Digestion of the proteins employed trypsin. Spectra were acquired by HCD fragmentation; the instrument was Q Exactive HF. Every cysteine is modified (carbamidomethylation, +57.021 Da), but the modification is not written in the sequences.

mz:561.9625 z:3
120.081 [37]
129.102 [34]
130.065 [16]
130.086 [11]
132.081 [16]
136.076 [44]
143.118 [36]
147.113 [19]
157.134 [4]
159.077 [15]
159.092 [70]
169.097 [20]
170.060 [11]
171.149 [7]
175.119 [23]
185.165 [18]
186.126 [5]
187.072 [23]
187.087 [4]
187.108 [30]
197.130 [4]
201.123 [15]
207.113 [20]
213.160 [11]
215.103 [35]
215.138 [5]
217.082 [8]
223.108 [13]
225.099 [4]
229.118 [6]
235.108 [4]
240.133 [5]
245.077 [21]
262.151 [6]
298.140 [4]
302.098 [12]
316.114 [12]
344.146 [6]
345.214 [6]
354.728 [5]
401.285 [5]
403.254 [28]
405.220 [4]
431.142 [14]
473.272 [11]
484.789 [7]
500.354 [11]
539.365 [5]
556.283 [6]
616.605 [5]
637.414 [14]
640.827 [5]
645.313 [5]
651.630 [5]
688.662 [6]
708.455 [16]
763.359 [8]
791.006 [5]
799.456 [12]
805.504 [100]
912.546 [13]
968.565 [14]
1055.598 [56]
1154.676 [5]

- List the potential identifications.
  VDADEVSYPAHVILR [confident, 99%]

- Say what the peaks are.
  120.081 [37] unknown
129.102 [34] unknown
130.065 [16] unknown
130.086 [11] unknown
132.081 [16] unknown
136.076 [44] imm(Y)
143.118 [36] unknown
147.113 [19] unknown
157.134 [4] unknown
159.077 [15] unknown
159.092 [70] unknown
169.097 [20] unknown
170.060 [11] unknown
171.149 [7] unknown
175.119 [23] y1
185.165 [18] unknown
186.126 [5] unknown
187.072 [23] unknown
187.087 [4] unknown
187.108 [30] a2
197.130 [4] unknown
201.123 [15] unknown
207.113 [20] unknown
213.160 [11] unknown
215.103 [35] b2
215.138 [5] unknown
217.082 [8] unknown
223.108 [13] unknown
225.099 [4] unknown
229.118 [6] unknown
235.108 [4] unknown
240.133 [5] unknown
245.077 [21] unknown
262.151 [6] unknown
298.140 [4] unknown
302.098 [12] DAD internal
316.114 [12] ADE internal
344.146 [6] DEV internal
345.214 [6] unknown
354.728 [5] y6²⁺
401.285 [5] y3
403.254 [28] y7²⁺
405.220 [4] unknown
431.142 [14] DADE internal
473.272 [11] unknown
484.789 [7] y8²⁺
500.354 [11] y4
539.365 [5] unknown
556.283 [6] precursor-NH3³⁺
616.605 [5] unknown
637.414 [14] y5
640.827 [5] unknown
645.313 [5] unknown
651.630 [5] unknown
688.662 [6] unknown
708.455 [16] y6
763.359 [8] unknown
791.006 [5] unknown
799.456 [12] unknown
805.504 [100] y7
912.546 [13] unknown
968.565 [14] y8
1055.598 [56] y9
1154.676 [5] y10